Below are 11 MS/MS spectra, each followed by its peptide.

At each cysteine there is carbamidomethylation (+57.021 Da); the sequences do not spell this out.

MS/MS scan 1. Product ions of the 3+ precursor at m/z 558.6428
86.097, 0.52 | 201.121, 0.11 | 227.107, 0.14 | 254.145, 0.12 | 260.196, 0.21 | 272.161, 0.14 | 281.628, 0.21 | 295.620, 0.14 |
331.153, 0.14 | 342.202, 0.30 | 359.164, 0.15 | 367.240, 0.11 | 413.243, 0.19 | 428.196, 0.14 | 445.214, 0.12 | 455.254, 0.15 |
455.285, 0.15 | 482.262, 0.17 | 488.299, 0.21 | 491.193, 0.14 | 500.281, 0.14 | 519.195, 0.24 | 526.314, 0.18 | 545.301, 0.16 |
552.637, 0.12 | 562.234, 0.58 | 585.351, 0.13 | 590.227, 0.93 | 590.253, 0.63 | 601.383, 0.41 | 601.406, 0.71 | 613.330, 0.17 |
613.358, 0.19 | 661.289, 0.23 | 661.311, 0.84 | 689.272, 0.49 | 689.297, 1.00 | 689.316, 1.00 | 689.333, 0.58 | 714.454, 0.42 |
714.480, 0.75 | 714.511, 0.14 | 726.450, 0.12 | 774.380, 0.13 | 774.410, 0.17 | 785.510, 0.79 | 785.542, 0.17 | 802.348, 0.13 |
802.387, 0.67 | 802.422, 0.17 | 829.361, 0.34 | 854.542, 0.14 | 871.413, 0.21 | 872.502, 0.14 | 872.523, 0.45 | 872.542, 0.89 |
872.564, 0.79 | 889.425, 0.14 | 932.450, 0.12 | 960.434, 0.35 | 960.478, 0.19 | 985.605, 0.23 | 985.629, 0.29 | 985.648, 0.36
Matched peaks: {"y2 +IK": 260.196, "y4 +DL": 488.299, "y5 +I": 601.383, "y6 +I": 714.480, "y7 +A": 785.510, "y8 +S": 872.542, "y9 +L": 985.629, "b3 +SRD": 359.164, "b4 +C": 519.195, "b5 +A": 590.227, "b5(2+)": 295.620, "b6 +V": 689.297, "b7 +L": 802.387, "b8 +S": 889.425, "b8(2+)": 445.214, "y8-H2O": 854.542, "b8-H2O": 871.413, "a5": 562.234, "a6": 661.311, "prec-H2O(3+)": 552.637, "internal LSA": 272.161, "internal IID": 342.202, "internal IIDL": 455.285, "immonium L/I": 86.097}
Hits:
1. SRDCAVLSAIIDLIK (very strong)
Precursor neutral mass: 1672.907 Da | Order taken from the database: S1-D3, D12-L13, I14-K15

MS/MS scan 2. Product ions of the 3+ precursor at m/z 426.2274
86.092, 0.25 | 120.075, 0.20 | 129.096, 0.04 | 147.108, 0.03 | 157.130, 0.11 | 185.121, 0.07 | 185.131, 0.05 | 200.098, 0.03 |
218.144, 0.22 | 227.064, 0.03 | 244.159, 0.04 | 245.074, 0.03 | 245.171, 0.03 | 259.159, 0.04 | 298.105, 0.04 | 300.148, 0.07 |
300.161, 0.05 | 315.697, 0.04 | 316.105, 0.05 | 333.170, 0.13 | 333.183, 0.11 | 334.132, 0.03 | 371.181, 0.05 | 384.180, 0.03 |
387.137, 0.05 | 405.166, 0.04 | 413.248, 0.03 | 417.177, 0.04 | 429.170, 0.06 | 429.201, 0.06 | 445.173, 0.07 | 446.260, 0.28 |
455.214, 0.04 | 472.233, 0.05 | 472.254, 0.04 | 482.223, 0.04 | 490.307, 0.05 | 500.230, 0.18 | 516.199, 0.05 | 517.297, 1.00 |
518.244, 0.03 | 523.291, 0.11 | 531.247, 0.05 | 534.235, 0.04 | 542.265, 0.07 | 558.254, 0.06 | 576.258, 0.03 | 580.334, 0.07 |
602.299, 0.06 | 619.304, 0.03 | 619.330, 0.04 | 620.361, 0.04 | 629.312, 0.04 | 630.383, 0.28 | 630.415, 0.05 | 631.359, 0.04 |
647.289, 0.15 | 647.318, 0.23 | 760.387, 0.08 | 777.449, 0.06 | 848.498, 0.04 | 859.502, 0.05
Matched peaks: {"y3 +DAK": 333.183, "y4 +I": 446.260, "y5 +A": 517.297, "y6 +L": 630.383, "y6(2+)": 315.697, "y7 +F": 777.449, "y8 +A": 848.498, "b2 +AL": 185.131, "b4 +ED": 429.201, "b5 +A": 500.230, "b7 +FL": 760.387, "b5-H2O": 482.223}
Hits:
1. ALEDAFLAIDAK (very strong)
Precursor neutral mass: 1275.660 Da | Order taken from the database: A1-L2, E3-D4, D10-K12

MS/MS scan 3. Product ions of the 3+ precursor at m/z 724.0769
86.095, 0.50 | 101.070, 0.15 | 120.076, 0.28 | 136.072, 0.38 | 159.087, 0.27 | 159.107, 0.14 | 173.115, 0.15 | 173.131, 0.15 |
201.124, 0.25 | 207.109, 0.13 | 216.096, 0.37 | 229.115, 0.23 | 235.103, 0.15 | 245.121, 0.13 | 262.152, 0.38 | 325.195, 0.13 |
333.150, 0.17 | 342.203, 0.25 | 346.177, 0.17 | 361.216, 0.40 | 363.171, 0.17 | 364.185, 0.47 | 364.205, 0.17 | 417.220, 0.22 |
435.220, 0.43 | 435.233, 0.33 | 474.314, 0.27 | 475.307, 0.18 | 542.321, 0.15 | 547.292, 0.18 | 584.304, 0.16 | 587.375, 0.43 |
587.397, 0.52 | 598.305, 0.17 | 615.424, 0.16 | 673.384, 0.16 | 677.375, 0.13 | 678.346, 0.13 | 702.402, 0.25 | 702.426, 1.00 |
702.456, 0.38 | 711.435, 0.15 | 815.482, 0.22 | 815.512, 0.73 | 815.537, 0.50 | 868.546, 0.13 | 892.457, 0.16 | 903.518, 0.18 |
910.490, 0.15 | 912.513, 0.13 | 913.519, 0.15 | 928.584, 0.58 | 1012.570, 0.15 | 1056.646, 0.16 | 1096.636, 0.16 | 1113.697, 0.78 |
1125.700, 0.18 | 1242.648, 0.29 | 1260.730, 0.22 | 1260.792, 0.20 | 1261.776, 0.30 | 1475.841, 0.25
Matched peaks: {"y2 +SR": 262.152, "y3 +V": 361.216, "y5 +IL": 587.397, "y6 +D": 702.426, "y7 +L": 815.512, "y8 +I": 928.584, "y9 +Q": 1056.646, "y11 +FG": 1260.730, "y13 +SQ": 1475.841, "b2 +SL": 201.124, "b3 +Y": 364.185, "b4 +A": 435.220, "y2-NH3": 245.121, "y10-NH3": 1096.636, "b3-H2O": 346.177, "b4-H2O": 417.220, "b6-H2O": 677.375, "b8-H2O": 892.457, "a2": 173.131, "internal ILD": 342.203, "immonium L/I": 86.095, "immonium Q": 101.070}
Hits:
1. SLYAIFSQFGQILDILVSR (very strong)
Precursor neutral mass: 2169.209 Da | Order taken from the database: S1-L2, I5-F6, S7-Q8, F9-G10, S18-R19

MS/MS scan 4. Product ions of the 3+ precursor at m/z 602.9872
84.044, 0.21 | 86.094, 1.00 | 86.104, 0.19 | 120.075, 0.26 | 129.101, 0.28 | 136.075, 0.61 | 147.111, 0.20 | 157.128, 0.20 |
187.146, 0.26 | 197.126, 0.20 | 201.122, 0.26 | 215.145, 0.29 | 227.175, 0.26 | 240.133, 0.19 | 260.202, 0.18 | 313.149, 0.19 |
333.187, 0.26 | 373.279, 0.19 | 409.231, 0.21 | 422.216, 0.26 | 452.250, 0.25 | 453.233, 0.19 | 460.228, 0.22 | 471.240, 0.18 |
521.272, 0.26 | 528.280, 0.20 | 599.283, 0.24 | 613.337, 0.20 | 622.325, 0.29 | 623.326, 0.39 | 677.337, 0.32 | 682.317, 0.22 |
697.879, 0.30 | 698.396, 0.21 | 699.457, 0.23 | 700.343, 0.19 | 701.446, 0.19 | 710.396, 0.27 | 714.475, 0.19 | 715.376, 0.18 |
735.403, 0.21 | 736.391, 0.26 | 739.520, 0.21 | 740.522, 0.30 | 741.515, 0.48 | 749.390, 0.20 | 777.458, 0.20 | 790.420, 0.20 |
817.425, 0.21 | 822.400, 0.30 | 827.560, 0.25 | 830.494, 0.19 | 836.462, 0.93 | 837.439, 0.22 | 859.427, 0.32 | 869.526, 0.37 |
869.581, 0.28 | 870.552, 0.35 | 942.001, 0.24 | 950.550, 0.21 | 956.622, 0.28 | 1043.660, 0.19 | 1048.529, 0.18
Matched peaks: {"y1 +K": 147.111, "y2 +W": 333.187, "y4 +ST": 521.272, "y5 +T": 622.325, "y6 +L": 735.403, "y7 +T": 836.462, "b6": 700.343, "y1-H2O": 129.101, "b4-H2O": 452.250, "b4-NH3": 453.233, "immonium E-H2O": 84.044, "immonium L/I": 86.094}
Hits:
1. QLLDETSAITLTSTWK (strong)
Precursor neutral mass: 1805.940 Da | Order taken from the database: Q1-T6, S7-I9, S13-T14

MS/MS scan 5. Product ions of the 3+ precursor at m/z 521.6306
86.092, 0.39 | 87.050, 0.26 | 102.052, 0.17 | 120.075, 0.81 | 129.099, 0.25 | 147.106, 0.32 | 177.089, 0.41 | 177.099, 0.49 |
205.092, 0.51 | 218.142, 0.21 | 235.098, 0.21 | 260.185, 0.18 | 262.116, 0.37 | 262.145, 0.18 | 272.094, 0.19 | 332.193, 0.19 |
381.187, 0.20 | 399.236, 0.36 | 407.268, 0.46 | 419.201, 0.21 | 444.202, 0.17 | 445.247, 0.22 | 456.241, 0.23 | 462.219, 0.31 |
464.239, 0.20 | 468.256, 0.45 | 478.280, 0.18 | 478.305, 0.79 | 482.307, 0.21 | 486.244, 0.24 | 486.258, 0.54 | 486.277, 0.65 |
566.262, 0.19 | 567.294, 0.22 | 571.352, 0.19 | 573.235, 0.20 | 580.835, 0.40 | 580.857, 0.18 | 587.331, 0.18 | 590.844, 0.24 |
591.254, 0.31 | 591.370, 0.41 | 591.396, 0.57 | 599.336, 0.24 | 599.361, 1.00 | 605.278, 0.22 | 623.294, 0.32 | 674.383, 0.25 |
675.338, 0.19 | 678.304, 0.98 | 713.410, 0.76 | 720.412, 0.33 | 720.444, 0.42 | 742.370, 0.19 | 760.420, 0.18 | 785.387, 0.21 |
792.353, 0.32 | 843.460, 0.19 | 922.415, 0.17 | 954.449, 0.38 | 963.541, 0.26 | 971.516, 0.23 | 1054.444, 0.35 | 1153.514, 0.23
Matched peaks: {"y3 +FLK": 407.268, "y4 +A": 478.305, "y5 +I": 591.396, "y6 +E": 720.444, "b3 +RIE": 399.236, "b4 +S": 486.258, "b5 +L": 599.361, "b6 +N": 713.410, "b8(2+) +EE": 486.244, "b4-H2O": 468.256, "b8-NH3": 954.449}
Hits:
1. RIESLNEEIAFLK selected as M+1 (strong)
Precursor neutral mass: 1561.870 Da (M+1 peak) | Order taken from the database: R1-E3, F11-K13

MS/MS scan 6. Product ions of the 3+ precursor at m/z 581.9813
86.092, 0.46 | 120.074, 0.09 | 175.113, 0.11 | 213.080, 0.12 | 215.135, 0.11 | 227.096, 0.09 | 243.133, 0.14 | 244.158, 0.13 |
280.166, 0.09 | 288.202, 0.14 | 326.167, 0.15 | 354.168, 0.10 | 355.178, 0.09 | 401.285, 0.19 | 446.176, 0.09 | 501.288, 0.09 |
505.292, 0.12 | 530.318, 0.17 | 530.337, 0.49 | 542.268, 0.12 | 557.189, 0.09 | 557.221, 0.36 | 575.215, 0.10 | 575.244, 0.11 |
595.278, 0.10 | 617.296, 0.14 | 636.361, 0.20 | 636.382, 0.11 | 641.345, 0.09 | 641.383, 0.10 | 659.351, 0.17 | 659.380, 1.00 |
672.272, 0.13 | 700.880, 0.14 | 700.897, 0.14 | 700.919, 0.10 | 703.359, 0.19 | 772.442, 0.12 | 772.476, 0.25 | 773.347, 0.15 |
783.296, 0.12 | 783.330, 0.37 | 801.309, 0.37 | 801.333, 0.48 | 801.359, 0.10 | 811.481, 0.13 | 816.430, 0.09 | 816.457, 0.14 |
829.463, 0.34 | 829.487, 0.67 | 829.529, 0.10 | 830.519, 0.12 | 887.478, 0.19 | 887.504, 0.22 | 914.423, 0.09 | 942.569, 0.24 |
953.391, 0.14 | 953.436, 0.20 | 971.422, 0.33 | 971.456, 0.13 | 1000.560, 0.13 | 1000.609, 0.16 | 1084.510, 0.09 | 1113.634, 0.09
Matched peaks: {"y6": 703.359, "y8 +AL": 887.478, "y9 +I": 1000.560, "y10 +L": 1113.634, "y12(2+) +SA": 636.361, "y13(2+) +E": 700.880, "b3-H2O": 326.167}
Hits:
1. ETLESALIALDSEKPK (strong)
Precursor neutral mass: 1742.922 Da | Order taken from the database: E1-L3, S5-A6, A9-L10, D11-K16

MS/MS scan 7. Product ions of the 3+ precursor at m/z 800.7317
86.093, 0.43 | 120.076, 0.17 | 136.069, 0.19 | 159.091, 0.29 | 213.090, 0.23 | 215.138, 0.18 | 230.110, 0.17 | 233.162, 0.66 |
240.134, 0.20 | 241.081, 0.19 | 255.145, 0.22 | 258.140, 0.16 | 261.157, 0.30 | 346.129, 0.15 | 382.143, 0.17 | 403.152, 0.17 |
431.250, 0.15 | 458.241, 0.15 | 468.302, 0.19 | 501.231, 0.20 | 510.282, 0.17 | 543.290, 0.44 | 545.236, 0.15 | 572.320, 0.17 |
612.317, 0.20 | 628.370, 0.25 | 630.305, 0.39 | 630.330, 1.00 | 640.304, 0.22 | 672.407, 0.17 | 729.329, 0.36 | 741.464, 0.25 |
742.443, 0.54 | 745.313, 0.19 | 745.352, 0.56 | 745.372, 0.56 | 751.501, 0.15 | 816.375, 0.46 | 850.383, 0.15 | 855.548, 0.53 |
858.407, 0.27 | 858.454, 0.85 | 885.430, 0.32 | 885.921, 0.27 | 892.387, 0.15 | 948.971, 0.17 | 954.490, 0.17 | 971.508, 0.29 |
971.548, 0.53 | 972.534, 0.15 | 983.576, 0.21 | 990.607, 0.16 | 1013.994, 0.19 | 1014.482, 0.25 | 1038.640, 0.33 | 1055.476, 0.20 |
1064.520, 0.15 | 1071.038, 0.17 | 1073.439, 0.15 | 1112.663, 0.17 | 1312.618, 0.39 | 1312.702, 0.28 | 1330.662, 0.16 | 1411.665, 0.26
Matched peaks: {"y5": 543.290, "y6 +S": 630.330, "y7 +D": 745.352, "y9 +LL": 971.508, "b6": 640.304, "b11": 1073.439, "y2-NH3": 255.145, "y6-H2O": 612.317, "y9-NH3": 954.490, "b15-H2O": 1411.665, "immonium W": 159.091}
Hits:
1. EGPLGWSSDGSLGSVLLDSPSSPR (strong)
Precursor neutral mass: 2399.173 Da | Order taken from the database: E1-W6, S7-S11, L12-V15, P20-R24

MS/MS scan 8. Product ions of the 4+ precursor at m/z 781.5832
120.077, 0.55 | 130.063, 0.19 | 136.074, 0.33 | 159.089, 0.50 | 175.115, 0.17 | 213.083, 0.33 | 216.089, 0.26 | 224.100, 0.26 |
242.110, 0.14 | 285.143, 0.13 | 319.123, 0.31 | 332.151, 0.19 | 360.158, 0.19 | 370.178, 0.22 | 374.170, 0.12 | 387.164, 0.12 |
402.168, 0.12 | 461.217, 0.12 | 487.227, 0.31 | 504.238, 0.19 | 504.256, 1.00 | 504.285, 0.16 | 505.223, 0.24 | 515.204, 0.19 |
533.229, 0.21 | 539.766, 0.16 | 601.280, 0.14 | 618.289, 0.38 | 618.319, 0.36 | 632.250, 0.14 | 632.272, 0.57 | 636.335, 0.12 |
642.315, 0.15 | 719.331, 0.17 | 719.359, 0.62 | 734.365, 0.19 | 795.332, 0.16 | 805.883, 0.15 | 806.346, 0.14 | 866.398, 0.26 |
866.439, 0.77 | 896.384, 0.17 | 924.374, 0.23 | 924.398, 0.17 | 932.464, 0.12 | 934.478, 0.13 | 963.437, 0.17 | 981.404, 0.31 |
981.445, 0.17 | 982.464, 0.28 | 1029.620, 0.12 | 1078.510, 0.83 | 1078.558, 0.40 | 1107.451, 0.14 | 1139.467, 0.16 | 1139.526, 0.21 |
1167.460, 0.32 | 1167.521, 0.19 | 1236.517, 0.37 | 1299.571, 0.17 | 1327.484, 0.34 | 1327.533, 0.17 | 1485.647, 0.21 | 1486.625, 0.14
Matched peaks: {"y1 +R": 175.115, "y4 +PTM": 504.256, "y6 +TN": 719.359, "y8 +DF": 981.445, "y9 +P": 1078.510, "b6": 632.272, "b7 +Y": 795.332, "b8 +E": 924.374, "b9 +G": 981.404, "b10 +W": 1167.460, "b11 +C": 1327.484, "y4-NH3": 487.227, "y5-NH3": 601.280, "y8-H2O": 963.437, "a8": 896.384, "internal PDF": 360.158, "immonium Y": 136.074, "immonium W": 159.089}
Hits:
1. TRDGSDYEGWCWPGSAGYPDFTNPTMR (strong)
Precursor neutral mass: 3122.304 Da | Order taken from the database: T1-D6, W12-Y18, D20-F21, T22-N23, P24-M26

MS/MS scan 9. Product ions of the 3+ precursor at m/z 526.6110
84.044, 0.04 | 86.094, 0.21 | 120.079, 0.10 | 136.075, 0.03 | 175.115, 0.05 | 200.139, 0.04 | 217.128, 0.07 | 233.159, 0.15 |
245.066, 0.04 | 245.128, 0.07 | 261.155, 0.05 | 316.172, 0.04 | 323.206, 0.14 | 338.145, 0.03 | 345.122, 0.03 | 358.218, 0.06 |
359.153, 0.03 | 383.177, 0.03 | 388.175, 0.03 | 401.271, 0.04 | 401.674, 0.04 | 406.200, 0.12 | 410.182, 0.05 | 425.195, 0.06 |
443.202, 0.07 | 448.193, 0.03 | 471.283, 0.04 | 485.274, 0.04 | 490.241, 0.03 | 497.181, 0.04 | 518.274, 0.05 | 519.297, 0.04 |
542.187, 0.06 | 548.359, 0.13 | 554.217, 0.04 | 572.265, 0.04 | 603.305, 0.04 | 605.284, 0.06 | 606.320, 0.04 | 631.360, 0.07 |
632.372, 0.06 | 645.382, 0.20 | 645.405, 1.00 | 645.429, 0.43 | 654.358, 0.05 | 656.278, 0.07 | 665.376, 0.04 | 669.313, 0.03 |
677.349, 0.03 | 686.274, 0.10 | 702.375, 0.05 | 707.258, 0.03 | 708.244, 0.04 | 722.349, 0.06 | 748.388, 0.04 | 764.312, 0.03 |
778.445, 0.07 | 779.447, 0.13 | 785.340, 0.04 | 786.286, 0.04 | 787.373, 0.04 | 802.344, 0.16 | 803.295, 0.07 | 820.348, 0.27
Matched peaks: {"y1 +R": 175.115, "y4 +FII": 548.359, "y5 +P": 645.405, "y5(2+)": 323.206, "b2 +LF": 261.155, "b7": 820.348, "b7-H2O": 802.344, "immonium L/I": 86.094, "immonium F": 120.079}
Hits:
1. LFNDDNTIPFIIR (strong)
Precursor neutral mass: 1576.811 Da | Order taken from the database: L1-F2, N3-T7, F10-I12

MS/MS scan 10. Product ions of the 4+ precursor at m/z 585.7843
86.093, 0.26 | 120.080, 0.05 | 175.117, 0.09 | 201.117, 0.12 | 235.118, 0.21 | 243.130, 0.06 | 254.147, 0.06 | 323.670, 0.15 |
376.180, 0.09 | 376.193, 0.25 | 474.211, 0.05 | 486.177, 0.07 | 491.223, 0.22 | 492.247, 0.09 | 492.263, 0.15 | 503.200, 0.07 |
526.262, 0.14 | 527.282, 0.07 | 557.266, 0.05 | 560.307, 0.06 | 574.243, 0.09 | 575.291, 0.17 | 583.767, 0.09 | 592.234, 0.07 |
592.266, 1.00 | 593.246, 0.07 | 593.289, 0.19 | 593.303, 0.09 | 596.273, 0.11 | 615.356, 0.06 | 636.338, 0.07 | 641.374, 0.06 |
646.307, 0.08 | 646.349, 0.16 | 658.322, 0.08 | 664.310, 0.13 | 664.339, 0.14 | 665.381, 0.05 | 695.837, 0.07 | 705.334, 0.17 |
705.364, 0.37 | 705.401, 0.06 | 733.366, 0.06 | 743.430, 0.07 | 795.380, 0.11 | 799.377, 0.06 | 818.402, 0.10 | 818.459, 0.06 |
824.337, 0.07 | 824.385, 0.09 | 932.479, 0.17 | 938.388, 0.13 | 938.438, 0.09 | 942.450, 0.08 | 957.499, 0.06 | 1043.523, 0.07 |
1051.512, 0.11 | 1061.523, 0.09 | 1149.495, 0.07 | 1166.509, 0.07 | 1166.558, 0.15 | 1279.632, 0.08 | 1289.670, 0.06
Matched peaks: {"y1 +R": 175.117, "y3 +SN": 376.193, "y4 +D": 491.223, "y5 +T": 592.266, "y6 +I": 705.364, "y8 +NL": 932.479, "y9 +E": 1061.523, "b2 +HP": 235.118, "b5 +SAV": 492.263, "b6 +T": 593.303, "b7 +A": 664.339, "b8 +C": 824.385, "b10 +NL": 1051.512, "b10(2+)": 526.262, "b11 +D": 1166.509, "b11(2+)": 583.767, "b12 +L": 1279.632, "b15(2+) +ENL": 818.402, "y9-H2O": 1043.523, "b6-H2O": 575.291, "b7-H2O(2+)": 323.670, "b11-NH3": 1149.495, "b13-H2O(2+)": 695.837, "internal PSAVTA": 527.282, "immonium L/I": 86.093}
Hits:
1. HPSAVTACNLDLENLITDSNR (very strong)
Precursor neutral mass: 2339.108 Da | Order taken from the database: H1-P2, S3-V5, N9-L10, N14-L15, S19-N20

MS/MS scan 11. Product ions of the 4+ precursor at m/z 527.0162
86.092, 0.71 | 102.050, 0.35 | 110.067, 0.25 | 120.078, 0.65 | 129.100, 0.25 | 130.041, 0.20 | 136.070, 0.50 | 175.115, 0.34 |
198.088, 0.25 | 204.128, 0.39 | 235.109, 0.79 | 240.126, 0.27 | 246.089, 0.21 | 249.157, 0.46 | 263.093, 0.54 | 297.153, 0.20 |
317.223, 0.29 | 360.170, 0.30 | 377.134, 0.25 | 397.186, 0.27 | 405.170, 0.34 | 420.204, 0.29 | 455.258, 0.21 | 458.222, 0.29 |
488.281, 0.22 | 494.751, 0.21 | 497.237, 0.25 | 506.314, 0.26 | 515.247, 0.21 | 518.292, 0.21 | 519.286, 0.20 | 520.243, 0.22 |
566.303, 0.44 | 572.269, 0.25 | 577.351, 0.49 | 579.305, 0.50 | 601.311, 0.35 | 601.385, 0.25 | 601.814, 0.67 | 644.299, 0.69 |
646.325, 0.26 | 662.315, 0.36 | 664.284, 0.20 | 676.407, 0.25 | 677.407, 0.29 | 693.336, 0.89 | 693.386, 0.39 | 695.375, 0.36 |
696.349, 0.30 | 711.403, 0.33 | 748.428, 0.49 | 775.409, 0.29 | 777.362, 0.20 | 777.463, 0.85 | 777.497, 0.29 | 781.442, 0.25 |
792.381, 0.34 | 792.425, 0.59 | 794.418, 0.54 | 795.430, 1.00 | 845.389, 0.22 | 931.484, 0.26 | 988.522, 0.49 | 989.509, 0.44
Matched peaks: {"y1 +R": 175.115, "y4 +MLF": 566.303, "y6 +VE": 794.418, "y7 +H": 931.484, "y8 +G": 988.522, "y8(2+)": 494.751, "y11(2+) +GGV": 601.311, "b4": 515.247, "b5 +F": 662.315, "b6 +L": 775.409, "b4-H2O": 497.237, "b5-H2O": 644.299, "immonium F": 120.078}
Hits:
1. EKQEFLEGGVGHVEMLFR (very strong)
Precursor neutral mass: 2104.036 Da | Order taken from the database: E1-E4, G8-V10, V13-E14, M15-F17

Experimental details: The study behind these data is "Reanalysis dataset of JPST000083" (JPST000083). The sample originates from Homo sapiens. Proteins were proteolysed with trypsin. The data come from TripleTOF 5600.